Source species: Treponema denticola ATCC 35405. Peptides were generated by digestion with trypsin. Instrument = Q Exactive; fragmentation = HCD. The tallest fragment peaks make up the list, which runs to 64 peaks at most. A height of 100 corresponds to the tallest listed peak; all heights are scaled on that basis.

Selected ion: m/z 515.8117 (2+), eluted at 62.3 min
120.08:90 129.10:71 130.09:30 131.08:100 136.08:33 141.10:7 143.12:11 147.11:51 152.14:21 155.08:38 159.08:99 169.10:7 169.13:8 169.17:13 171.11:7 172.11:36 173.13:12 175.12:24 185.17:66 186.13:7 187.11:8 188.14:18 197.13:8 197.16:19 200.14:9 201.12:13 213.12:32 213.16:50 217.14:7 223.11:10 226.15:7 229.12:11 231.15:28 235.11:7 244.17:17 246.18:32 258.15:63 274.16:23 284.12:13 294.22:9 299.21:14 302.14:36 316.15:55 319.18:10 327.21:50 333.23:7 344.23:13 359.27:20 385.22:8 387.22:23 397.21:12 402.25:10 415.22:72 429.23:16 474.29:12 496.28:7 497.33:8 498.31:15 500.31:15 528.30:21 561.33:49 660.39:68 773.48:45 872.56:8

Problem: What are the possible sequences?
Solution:
* SAVLVSDLVK (very strong, 99%)

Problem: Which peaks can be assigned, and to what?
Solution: 147.11 = y(1)+, 246.18 = y(2)+, 359.27 = y(3)+, 474.29 = y(4)+, 561.33 = y(5)+, 660.39 = y(6)+, 773.48 = y(7)+, 872.56 = y(8)+, 159.08 = b(2)+, 258.15 = b(3)+, 129.10 = y(1)-H2O+, 130.09 = y(1)-NH3+, 131.08 = a(2)+, 284.12 = internal-VSD-H2O, 302.14 = internal-VSD, 316.15 = internal-SDL, 415.22 = internal-LVSD